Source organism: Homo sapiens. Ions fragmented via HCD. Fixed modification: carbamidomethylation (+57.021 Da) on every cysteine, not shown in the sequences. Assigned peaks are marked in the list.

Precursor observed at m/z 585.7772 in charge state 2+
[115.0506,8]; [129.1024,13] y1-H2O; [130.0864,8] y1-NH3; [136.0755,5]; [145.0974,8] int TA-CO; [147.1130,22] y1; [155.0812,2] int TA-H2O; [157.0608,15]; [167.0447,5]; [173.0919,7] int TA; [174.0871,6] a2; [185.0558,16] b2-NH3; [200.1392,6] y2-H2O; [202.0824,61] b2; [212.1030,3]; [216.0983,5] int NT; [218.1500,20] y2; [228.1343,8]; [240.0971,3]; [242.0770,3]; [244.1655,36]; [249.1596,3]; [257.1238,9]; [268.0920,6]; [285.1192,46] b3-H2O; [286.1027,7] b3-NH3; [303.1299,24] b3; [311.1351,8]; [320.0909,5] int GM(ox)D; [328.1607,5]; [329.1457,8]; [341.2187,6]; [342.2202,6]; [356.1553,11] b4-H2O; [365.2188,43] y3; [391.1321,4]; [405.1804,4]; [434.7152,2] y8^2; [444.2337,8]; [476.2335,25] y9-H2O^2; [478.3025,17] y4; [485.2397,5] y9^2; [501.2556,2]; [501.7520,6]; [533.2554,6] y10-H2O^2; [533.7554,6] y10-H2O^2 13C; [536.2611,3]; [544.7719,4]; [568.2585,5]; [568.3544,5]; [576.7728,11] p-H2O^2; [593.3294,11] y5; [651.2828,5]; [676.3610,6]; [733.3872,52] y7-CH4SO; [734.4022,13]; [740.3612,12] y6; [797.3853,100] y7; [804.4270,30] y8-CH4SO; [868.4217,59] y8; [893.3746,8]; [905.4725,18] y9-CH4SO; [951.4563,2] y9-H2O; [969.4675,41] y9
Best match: SNTAGM(ox)DIFAK
Probability correct: 0.99
Molecular formula: C49H79N13O18S
Error: +1.0 ppm
Intensity explained: 77%
Bonds covered: 9 of 10